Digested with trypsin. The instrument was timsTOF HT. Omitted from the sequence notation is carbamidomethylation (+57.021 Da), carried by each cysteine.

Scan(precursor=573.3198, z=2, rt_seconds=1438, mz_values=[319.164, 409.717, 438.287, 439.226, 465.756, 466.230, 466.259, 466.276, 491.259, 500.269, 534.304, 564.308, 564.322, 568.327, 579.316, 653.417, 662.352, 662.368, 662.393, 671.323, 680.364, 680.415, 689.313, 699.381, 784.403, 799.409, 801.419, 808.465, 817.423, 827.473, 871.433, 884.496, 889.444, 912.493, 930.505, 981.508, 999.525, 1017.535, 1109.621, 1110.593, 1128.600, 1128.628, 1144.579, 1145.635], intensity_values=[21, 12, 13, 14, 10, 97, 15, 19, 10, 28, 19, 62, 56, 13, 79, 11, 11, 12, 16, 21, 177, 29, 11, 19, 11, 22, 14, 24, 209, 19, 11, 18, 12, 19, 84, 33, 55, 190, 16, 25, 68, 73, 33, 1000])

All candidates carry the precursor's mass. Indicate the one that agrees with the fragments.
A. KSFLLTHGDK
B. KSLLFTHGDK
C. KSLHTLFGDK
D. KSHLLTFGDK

Pick C, KSLHTLFGDK. Matched b and y ions stand at 8 for A, 9 for B, 14 for C and 12 for D.

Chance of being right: 99%
Assigned peaks:
319.164 y3+
465.756 y8++
466.230 y4+
466.276 b4+
491.259 b9-H2O++
500.269 b9++
564.308 precursor-H2O++
579.316 y5+
662.352 y6-H2O+
662.393 b6-H2O+
680.364 y6+
680.415 b6+
799.409 y7-H2O+
817.423 y7+
827.473 b7+
884.496 b8+
912.493 y8-H2O+
930.505 y8+
981.508 b9-H2O+
999.525 b9+
1017.535 y9+
1145.635 precursor+